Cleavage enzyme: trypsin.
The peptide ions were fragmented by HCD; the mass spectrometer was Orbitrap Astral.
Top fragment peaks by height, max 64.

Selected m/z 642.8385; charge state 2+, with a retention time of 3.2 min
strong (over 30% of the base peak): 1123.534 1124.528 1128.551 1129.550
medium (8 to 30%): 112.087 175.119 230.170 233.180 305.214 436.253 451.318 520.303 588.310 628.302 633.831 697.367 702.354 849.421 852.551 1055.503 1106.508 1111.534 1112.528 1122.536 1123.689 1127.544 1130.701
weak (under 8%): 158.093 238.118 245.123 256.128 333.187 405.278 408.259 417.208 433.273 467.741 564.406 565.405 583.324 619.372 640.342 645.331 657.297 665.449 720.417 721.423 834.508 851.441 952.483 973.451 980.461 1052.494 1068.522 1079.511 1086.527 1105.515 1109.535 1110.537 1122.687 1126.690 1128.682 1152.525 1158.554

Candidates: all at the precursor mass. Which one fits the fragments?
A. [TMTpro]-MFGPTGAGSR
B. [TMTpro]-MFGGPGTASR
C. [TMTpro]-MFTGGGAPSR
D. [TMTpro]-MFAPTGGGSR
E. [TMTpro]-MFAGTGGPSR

[TMTpro]-MFGGPGTASR (B). b and y ions matched in the spectrum: 8 for A, 12 for B, 6 for C, 6 for D and 6 for E.

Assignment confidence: 99%
Annotation: 112.087 imm. R-NH3 | 158.093 y(1)-NH3 | 175.119 y(1) | 238.118 internal-PGT-H2O | 245.123 y(2)-NH3 | 256.128 internal-PGT | 305.214 whole tag | 333.187 y(3) | 408.259 a(1) | 417.208 y(4)-NH3 | 436.253 b(1) | 583.324 b(2) | 588.310 y(6) | 628.302 y(7)-NH3 | 633.831 precursor-H2O++ | 640.342 b(3) | 645.331 y(7) | 697.367 b(4) | 702.354 y(8) | 849.421 y(9) | 851.441 b(6) | 952.483 b(7)